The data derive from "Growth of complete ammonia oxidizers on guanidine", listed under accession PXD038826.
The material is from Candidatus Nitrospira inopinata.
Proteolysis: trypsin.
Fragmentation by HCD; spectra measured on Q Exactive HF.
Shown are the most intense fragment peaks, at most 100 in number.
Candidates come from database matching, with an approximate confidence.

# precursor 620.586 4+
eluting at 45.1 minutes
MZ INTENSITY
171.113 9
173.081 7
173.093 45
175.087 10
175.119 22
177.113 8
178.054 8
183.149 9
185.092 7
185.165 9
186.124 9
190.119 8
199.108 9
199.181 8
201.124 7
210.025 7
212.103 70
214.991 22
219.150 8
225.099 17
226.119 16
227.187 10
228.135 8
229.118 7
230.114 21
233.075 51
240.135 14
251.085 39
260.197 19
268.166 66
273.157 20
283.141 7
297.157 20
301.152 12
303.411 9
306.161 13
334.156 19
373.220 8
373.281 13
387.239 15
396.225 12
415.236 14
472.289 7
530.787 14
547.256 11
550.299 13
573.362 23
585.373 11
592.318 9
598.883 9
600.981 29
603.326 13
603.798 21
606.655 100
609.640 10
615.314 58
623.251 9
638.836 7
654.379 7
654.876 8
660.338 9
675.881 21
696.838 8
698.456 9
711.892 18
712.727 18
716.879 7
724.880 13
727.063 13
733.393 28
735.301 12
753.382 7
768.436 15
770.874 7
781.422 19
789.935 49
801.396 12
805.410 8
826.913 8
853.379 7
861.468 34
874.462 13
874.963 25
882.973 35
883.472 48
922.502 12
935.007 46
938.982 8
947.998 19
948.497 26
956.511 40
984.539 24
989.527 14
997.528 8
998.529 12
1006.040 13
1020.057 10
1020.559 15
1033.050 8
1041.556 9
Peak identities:
y2	260.197
y3	373.281
y5	573.362
y8	922.502
y11 2+	675.881
y12 2+	733.393
y13 2+	789.935
y14 2+	882.973
y15 2+	956.511
y16 2+	1006.040
y17 2+	1041.556
y18 3+	727.063
b2	173.093
b3	230.114
b4	301.152
y12-NH3 2+	724.880
y13-NH3 2+	781.422
y14-NH3 2+	874.462
y15-NH3 2+	947.998
y16-NH3 2+	997.528
y17-NH3 2+	1033.050
b3-H2O	212.103
b4-H2O	283.141
b7-H2O	550.299
a4	273.157
int GAP	226.119
int APA	240.135
int PAV	268.166
int GAPA	297.157
int PAVF	415.236
y14-NH3 2+ iso1	874.963
y14 2+ iso1	883.472
y15-NH3 2+ iso1	948.497
Proposed sequence: ATGAPAVFWLDK(carb)TRPHDAELIK (0.80)